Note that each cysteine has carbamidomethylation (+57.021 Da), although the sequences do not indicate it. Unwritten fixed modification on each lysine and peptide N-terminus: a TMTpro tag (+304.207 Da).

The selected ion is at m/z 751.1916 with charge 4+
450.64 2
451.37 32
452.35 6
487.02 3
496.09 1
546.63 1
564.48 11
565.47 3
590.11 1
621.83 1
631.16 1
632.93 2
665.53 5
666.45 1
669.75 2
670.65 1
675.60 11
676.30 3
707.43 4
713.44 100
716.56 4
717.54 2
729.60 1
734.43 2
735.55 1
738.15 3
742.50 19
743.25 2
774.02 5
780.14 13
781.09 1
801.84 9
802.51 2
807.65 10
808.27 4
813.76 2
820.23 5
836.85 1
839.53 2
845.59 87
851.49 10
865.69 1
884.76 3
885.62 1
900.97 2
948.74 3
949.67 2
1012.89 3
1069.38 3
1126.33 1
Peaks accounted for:
451.37 y1+
564.48 y2+
665.53 y3+
675.60 b3+
820.23 b9++
884.76 b10++
948.74 b11++
1012.89 b12++
1069.38 b13++
452.35 y1+ isotope
565.47 y2+ isotope
666.45 y3+ isotope
Call: QLEESVSEKEQQLLSTLK
Estimated probability: 0.99
Modified residues: only the fixed ones
Formula: C113[13C]21H228N26[15N]6O43
Calculated monoisotopic mass: 3000.7165 Da
Precursor error: +6.9 ppm
Bonds covered: 9 of 17
Measured neutral mass: 3000.737 Da
Order not shown by the fragments: Q1-E3, E4-K9, L14-S15

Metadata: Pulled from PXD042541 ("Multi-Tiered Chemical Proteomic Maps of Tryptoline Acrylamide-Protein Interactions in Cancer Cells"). The sample derives from Homo sapiens. Recorded for this sample: strain: Ramos; material: cells. The protein sample was treated with trypsin for digestion. Fragmentation method: CID. MS2 resolution: low (0.5 m/z tolerance).